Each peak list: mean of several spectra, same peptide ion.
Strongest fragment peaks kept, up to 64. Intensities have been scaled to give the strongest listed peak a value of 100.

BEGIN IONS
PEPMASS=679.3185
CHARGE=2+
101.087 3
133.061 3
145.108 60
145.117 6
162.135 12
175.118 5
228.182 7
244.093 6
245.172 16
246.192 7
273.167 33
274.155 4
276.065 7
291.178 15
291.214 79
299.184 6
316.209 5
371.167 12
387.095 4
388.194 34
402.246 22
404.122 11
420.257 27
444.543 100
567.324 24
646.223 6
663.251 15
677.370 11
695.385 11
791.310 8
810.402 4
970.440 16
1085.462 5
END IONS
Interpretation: [+144.1021]-QN[+0.9840]C[+57.0215]DQFEK[+144.1021]
How sure: very strong
PTMs: an iTRAQ 4-plex tag on the N-terminus, deamidation on N2, carbamidomethylation on C3 and an iTRAQ 4-plex tag on K8; Calculated mass: 1356.6224 Da; Explained intensity: 70%
Fragment ions: 291.214 [y1 +K[+144.1021]]; 420.257 [y2 +E]; 567.324 [y3 +F]; 695.385 [y4 +Q]; 810.402 [y5 +D]; 970.440 [y6 +C[+57.0215]]; 1085.462 [y7 +N[+0.9840]]; 273.167 [b1 +[+144.1021]-Q]; 388.194 [b2 +N[+0.9840]]; 663.251 [b4 +C[+57.0215]D]; 791.310 [b5 +Q]; 402.246 [y2-18]; 677.370 [y4-18]; 371.167 [b2-17]; 646.223 [b4-17]; 245.172 [a1]; 244.093 [int(DQ)]; 276.065 [int(N[+0.9840]C[+57.0215])]; 404.122 [int(C[+57.0215]DQ)]; 145.108 [whole tag]

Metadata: Organism(s): Arabidopsis thaliana. Frag. method: HCD.